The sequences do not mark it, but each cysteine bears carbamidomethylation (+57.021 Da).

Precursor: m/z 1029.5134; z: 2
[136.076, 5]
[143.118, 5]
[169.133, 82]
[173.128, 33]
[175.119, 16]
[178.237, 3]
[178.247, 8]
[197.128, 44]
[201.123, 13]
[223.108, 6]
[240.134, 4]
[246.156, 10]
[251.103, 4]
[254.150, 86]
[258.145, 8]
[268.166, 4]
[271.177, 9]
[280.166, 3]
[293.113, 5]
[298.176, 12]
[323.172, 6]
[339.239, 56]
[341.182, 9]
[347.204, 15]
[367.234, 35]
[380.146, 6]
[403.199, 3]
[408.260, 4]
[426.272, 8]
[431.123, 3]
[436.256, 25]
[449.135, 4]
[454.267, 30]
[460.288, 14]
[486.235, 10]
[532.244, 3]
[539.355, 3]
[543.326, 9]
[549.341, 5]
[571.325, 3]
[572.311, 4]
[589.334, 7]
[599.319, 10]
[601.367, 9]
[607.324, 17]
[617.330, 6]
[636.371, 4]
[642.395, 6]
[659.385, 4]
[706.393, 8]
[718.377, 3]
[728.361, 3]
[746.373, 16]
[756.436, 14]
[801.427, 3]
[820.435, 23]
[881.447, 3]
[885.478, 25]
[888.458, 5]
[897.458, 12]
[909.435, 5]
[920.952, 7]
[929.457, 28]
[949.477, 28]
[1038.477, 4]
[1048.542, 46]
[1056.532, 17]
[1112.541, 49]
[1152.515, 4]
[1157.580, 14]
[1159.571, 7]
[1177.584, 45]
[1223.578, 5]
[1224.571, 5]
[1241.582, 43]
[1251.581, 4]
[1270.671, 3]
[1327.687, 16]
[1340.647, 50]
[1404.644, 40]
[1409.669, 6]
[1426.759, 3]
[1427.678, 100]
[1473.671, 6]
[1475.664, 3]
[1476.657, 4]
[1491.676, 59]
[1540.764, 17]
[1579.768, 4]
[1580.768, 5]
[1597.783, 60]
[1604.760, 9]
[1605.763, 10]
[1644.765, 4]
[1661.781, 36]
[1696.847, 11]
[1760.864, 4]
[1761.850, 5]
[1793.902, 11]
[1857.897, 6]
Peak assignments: 175.119 = y1+ +R, 246.156 = y2+ +A, 347.204 = y3+ +T, 460.288 = y4+ +L, 607.324 = y5+ +M[Oxidation], 706.393 = y6+ +V, 820.435 = y7+ +N, 949.477 = y8+ +E, 1112.541 = y9+ +Y, 1241.582 = y10+ +E, 1404.644 = y11+ +Y, 1491.676 = y12+ +S, 1604.760 = y13+ +I, 1661.781 = y14+ +G, 1760.864 = y15+ +V, 1857.897 = y16+ +P, 929.457 = y16++, 201.123 = b2+ +SI, 298.176 = b3+ +P, 454.267 = b5+ +VG, 543.326 = y5-CH4SO+, 642.395 = y6-CH4SO+, 756.436 = y7-CH4SO+, 885.478 = y8-CH4SO+, 1048.542 = y9-CH4SO+, 1177.584 = y10-CH4SO+, 1223.578 = y10-H2O+, 1340.647 = y11-CH4SO+, 1427.678 = y12-CH4SO+, 1473.671 = y12-H2O+, 1540.764 = y13-CH4SO+, 1597.783 = y14-CH4SO+, 1644.765 = y14-NH3+, 1696.847 = y15-CH4SO+, 1793.902 = y16-CH4SO+, 897.458 = y16-CH4SO++, 280.166 = b3-H2O+, 436.256 = b5-H2O+, 549.341 = b6-H2O+, 636.371 = b7-H2O+, 173.128 = a2+, 426.272 = a5+, 240.134 = internal GIS-H2O, 254.150 = internal PVG, 258.145 = internal GIS, 367.234 = internal IPVG, 380.146 = internal SYE, 617.330 = internal PVGISY, 136.076 = Y immonium, 1224.571 = y10-H2O+ M+1, 1605.763 = y13+ M+1
Likeliest peptide: SIPVGISYEYENVM[Oxidation]LTAR
Probability correct: 99%
Alternative assignments: -
PTMs: oxidation on M14; Elemental formula: C91H144N22O30S; Monoisotopic mass: 2057.0139 Da; Precursor error: -0.8 ppm; Precursor neutral mass: 2057.012 Da; Termini: one end was not made by the enzyme; Stretches of unproven order: S1-I2

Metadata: Source species: Prevotella intermedia ATCC 25611 = DSM 20706. Experimental condition: strain: ATCC 25611. Proteolysis was carried out with trypsin. MS2 spectra: HCD, acquired on Orbitrap Fusion Lumos.